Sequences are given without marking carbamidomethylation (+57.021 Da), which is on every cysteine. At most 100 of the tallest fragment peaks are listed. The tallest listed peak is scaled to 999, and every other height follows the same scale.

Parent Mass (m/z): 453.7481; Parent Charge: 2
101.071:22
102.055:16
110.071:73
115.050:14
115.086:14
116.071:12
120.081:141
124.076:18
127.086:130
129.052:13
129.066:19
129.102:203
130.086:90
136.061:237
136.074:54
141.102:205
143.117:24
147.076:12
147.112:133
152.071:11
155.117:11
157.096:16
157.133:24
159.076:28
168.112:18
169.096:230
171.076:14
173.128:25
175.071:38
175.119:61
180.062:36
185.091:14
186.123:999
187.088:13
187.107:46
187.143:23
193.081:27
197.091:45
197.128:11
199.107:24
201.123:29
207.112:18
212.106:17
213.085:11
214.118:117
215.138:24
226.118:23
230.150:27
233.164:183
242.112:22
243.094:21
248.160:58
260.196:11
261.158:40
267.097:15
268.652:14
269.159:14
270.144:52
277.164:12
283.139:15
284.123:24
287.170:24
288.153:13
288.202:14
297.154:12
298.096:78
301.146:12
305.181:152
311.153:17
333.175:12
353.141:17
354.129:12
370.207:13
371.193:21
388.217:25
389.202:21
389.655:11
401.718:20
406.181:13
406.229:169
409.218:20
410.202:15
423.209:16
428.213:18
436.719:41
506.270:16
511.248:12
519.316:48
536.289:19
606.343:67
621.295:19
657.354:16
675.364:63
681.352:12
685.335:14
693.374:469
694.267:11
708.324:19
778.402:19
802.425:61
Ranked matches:
  NVSSLTGTK	0.99
Chemical formula: C37H67N11O15
Calculated monoisotopic mass: 905.4818 Da
Precursor mass error: -0.2 ppm
Bond coverage: 7 of 8
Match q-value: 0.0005
From protein: Prohibitin (DASC09_060330, A0AAV5QVF0)
Position in protein: 104-112
Measured neutral mass: 905.482 Da
Peak identities:
147.11  y1
248.16  y2
305.18  y3
406.23  y4
519.32  y5
606.34  y6
693.37  y7
214.12  b2
301.15  b3
129.10  y1-H2O
130.09  y1-NH3
230.15  y2-H2O
287.17  y3-H2O
288.15  y3-NH3
388.22  y4-H2O
389.20  y4-NH3
675.36  y7-H2O
197.09  b2-NH3
283.14  b3-H2O
284.12  b3-NH3
186.12  a2
147.08  internal-SS-CO
159.08  internal-TG
169.10  internal-VS-H2O
173.13  internal-SL-CO
175.07  internal-SS
187.11  internal-VS
187.14  internal-LT-CO
197.13  internal-LT-H2O
201.12  internal-SL
215.14  internal-LT

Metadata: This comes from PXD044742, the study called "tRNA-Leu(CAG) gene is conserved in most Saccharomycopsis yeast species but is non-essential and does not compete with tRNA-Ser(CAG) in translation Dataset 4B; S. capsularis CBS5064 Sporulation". The sample was prepared from Saccharomycopsis capsularis. Sample details: strain: CBS 5064; material: cells; treatment: sporulation conditions; medium: YM agar; time: 24 days at 25 °C. Enzyme used for proteolysis: trypsin. MS instrument: Q Exactive | fragmentation: HCD.